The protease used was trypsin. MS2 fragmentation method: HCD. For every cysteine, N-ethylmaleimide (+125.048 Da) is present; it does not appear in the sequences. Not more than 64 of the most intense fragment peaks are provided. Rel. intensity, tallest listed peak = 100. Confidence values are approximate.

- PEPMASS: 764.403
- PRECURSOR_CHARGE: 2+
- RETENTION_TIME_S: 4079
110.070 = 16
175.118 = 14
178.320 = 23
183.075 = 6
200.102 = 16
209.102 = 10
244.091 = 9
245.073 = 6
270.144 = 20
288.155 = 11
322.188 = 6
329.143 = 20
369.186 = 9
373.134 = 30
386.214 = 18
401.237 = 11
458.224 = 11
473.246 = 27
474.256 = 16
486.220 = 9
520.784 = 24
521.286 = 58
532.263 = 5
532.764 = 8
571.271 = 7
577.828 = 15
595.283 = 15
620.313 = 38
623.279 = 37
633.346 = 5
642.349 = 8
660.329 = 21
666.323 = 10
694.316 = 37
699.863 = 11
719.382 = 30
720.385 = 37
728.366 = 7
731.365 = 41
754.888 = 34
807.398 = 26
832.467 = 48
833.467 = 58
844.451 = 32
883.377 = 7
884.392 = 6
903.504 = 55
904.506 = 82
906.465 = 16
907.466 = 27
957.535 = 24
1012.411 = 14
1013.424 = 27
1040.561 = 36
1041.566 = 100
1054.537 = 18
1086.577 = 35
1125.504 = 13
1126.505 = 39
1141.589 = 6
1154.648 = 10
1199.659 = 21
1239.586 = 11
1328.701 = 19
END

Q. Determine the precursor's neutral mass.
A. Taking the proton mass 1.00728 off the m/z and then multiplying by 2 gives 1526.791 Da.

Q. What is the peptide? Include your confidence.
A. AQEIELIAADGLER
Reliability: high, 99%
Other possibilities: nothing close

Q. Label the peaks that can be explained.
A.
y1+ 175.118
b2-NH3+ 183.075
b2+ 200.102
int ADG 244.091
b3+ 329.143
b5+ 571.271
y6+ 660.329
y7+ 731.365
y8+ 844.451
y9+ 957.535
b10+ 1054.537
y10+ 1086.577
y11+ 1199.659
y12+ 1328.701

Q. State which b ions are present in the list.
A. b2, b3, b5 and b10.

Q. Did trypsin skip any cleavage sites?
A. Missed cleavages: none.

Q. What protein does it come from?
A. Pol II transcription elongation factor (AAT19DRAFT_14716, A0A2T0A8N5, Rhodotorula toruloides), residues 416 to 429 (not unique: other genes encoding it, 1).

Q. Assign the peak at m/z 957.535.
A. That peak, m/z 957.535, is y9+: the last 9 residues (LIAADGLER), charge 1+.